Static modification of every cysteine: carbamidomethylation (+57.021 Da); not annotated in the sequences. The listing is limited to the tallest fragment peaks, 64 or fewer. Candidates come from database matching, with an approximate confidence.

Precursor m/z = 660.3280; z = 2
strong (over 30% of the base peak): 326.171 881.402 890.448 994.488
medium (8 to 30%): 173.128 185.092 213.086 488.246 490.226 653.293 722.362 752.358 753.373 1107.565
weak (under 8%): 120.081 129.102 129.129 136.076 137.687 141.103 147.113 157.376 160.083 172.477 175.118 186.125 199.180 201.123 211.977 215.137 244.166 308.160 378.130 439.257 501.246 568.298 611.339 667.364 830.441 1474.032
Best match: DPLIEVYGEER (very high, 99%)
Mods: none; Chemical formula: C58H90N14O21; Matched intensity: 67%; Bonds covered: 7 of 10; Protein: Valacyclovir hydrolase (LOC113496861, A0A7E5VUK6); Species: Trichoplusia ni; Order not fixed by the main ion series: D1-P2, G8-E10
Peak annotations:
136.076 imm. Y
175.118 y1
185.092 a2
213.086 b2
308.160 b3-H2O
326.171 b3
439.257 b4
490.226 y4
568.298 b5
653.293 y5
667.364 b6
752.358 y6
830.441 b7
881.402 y7
994.488 y8
1107.565 y9

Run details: The study covers Spodoptera frugiperda and Trichoplusia ni. enzyme=trypsin. Note that fragments of known charge are reported as if singly charged.